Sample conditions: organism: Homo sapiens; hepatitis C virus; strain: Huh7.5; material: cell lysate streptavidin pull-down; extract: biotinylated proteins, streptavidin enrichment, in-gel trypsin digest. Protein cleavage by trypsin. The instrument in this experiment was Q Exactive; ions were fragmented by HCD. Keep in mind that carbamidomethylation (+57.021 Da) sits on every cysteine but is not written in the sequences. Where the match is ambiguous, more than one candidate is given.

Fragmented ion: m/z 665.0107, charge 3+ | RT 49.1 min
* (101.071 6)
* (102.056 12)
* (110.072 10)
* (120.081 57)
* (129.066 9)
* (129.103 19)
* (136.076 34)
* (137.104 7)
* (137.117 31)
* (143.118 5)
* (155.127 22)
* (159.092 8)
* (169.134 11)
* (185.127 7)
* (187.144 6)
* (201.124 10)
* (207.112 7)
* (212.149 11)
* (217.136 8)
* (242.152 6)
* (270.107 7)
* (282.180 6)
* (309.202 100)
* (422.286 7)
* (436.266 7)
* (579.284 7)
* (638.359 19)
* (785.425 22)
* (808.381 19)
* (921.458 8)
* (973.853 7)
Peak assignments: 101.071 int(AG-CO) | 102.056 imm. E | 120.081 imm. F | 129.066 int(AG) | 137.117 y1-H2O | 155.127 y1 | 212.149 y2 | 309.202 y3 | 422.286 y4 | 638.359 y6 | 785.425 y7
Best hit: K[+8.0142]DLEEAGGLGTEFSELPGK[+8.0142] - 90%
Mods: a heavy SILAC label on K1 and a heavy SILAC label on K19
Calculated monoisotopic mass: 1992.0022 Da
Error: +4.0 ppm
Share of listed intensity explained: 60%
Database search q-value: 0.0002
Stretches of unproven order: K1-E12, S14-E15